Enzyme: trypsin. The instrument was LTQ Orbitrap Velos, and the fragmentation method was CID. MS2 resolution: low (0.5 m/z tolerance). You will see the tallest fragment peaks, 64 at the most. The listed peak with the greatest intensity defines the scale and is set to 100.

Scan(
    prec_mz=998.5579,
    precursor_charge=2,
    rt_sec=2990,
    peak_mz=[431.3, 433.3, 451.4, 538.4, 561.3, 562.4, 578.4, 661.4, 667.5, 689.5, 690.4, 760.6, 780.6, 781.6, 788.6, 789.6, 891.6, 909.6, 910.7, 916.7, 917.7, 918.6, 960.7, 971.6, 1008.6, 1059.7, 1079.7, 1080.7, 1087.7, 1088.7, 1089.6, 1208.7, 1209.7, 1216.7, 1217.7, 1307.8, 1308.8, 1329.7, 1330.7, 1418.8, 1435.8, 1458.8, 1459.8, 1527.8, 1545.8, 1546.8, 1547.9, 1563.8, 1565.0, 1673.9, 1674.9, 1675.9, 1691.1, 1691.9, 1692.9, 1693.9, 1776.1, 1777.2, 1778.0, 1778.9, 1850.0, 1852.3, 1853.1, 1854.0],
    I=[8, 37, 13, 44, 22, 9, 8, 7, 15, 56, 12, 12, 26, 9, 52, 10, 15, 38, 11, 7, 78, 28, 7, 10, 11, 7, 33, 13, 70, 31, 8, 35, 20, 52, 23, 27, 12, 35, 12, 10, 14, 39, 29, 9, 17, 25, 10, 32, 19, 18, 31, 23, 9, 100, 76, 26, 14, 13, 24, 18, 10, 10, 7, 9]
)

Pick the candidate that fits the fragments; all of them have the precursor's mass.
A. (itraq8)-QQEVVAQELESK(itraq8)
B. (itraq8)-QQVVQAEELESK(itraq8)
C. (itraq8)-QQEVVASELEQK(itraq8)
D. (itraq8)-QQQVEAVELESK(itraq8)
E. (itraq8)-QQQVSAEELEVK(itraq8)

The answer is D. Matched b and y ions stand at 16 for A, 14 for B, 8 for C, 21 for D and 10 for E.

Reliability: 0.99
Annotation:
433.3: b1
451.4: y1
538.4: y2
561.3: b2
562.4: b2 13C
661.4: a3
667.5: y3
689.5: b3
690.4: b3 13C
760.6: a4
780.6: y4
781.6: y4 13C
788.6: b4
789.6: b4 13C
891.6: y5-H2O
909.6: y5
910.7: y5 13C
917.7: b5
918.6: b5 13C
960.7: a6
971.6: b6-NH3
1008.6: y6
1059.7: a7
1079.7: y7
1080.7: y7 13C
1087.7: b7
1088.7: b7 13C
1208.7: y8
1209.7: y8 13C
1216.7: b8
1217.7: b8 13C
1307.8: y9
1308.8: y9 13C
1329.7: b9
1330.7: b9 13C
1418.8: y10-NH3
1435.8: y10
1458.8: b10
1459.8: b10 13C
1527.8: b11-H2O
1545.8: b11
1546.8: y11-NH3
1547.9: y11-NH3 13C
1563.8: y11
1565.0: y11 13C